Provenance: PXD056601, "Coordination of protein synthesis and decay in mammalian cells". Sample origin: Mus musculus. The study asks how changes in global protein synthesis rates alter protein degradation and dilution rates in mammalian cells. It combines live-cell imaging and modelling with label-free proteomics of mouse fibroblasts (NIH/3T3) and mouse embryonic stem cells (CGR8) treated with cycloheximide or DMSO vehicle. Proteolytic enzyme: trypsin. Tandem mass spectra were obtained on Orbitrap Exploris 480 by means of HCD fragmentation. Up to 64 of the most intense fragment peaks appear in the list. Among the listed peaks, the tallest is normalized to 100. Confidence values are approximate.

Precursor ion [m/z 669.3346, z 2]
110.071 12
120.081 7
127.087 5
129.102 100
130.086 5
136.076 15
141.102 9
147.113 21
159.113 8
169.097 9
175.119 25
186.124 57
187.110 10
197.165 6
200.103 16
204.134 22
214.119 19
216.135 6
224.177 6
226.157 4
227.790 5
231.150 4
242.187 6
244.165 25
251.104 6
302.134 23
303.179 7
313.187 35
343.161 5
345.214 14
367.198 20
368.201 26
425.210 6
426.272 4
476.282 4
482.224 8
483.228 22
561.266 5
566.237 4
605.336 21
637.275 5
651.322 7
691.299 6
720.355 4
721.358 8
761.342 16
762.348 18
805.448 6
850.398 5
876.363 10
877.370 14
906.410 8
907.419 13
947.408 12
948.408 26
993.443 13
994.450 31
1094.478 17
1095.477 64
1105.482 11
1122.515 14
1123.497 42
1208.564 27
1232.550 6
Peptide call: SKDDSPSYLPTK
Reliability: 90%
Runners-up: none in contention
Modifications: none; Calculated mass: 1336.6511 Da; Precursor error: +2.7 ppm; Share of listed intensity explained: 18%; Backbone bonds with an ion: 4 of 11; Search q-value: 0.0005; Protein match: HEAT repeat-containing protein 5A (Heatr5a, Q5PRF0)
Assignments:
147.113 → y1 +K
345.214 → y3 +PT
805.448 → y7
216.135 → b2 +SK
993.443 → b9
129.102 → y1-18
130.086 → y1-17
136.076 → immonium Y
Probable second peptide in the scan: KLFADAEEEQR (2+, m/z 668.33): y1 175.119, b2 242.187, y2 303.179, y4 561.266, y6 761.342, y8 947.408, y9 1094.478